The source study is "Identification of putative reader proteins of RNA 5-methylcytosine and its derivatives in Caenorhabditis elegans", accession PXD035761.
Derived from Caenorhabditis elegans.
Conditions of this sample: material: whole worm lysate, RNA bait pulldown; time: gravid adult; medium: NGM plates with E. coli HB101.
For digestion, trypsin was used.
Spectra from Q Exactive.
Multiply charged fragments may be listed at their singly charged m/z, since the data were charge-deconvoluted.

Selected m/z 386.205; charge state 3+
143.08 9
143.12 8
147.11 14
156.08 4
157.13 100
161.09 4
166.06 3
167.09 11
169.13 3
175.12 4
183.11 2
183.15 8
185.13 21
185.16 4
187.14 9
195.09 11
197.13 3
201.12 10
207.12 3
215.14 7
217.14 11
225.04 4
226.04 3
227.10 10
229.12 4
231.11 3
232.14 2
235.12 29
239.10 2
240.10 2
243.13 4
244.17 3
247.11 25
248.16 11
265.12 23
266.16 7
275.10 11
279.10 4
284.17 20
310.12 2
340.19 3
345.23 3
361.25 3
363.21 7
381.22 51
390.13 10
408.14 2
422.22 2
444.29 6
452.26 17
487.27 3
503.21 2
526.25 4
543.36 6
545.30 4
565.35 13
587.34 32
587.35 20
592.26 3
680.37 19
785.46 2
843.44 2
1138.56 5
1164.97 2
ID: AIEYDLAPHK
Confidence: 99%
Mods: none | Formula: C53H81N13O16 | Calculated monoisotopic mass: 1155.5924 Da | Share of listed intensity explained: 54% | Protein: Uncharacterized protein (B0379.1, Q9XU45) | Precursor neutral mass: 1155.593 Da | Order not shown by the fragments: A1-I2
Fragment assignments: 147.11 y1; 284.17 y2; 381.22 y3; 452.26 y4; 565.35 y5; 680.37 y6; 843.44 y7; 422.22 y7^2+; 185.13 b2; 592.26 b5; 266.16 y2-H2O; 363.21 y3-H2O; 157.13 a2; 201.12 DL-CO internal; 207.12 PH-CO internal; 215.14 IE-CO internal; 229.12 DL internal; 235.12 PH internal; 243.13 IE internal; 279.10 YD internal; 390.13 EYD-H2O internal; 408.14 EYD internal